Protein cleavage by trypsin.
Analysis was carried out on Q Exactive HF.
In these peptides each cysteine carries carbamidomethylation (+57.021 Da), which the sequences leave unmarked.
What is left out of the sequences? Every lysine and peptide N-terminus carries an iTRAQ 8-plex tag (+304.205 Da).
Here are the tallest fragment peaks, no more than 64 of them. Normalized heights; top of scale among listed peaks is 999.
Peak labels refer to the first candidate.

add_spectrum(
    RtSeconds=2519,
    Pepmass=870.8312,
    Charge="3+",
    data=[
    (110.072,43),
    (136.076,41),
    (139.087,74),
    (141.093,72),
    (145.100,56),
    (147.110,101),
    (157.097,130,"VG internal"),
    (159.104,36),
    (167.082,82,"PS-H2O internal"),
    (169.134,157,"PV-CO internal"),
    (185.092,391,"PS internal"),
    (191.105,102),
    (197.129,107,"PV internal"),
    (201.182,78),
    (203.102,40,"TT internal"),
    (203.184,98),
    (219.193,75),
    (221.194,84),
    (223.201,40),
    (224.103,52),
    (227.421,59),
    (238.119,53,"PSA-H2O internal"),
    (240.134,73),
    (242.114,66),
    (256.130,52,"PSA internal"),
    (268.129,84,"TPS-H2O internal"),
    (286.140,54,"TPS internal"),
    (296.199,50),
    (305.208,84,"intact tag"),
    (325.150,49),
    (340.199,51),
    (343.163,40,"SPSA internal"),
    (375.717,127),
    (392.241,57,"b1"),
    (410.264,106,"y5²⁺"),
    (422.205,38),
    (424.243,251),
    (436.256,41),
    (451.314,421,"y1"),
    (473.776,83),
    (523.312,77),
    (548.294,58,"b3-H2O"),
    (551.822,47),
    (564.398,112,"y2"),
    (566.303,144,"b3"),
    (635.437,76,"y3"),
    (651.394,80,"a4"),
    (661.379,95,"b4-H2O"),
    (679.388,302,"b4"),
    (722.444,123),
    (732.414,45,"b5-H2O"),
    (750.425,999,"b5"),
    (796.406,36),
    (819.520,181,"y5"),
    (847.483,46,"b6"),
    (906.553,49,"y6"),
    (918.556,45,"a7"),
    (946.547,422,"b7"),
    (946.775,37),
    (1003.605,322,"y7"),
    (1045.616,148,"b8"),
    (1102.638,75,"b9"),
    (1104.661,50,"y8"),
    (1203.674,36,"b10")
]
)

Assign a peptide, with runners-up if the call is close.
SSSLAPVVGTTTTTPSPSAIK
Match probability: 99%
Lower-ranked matches: n/a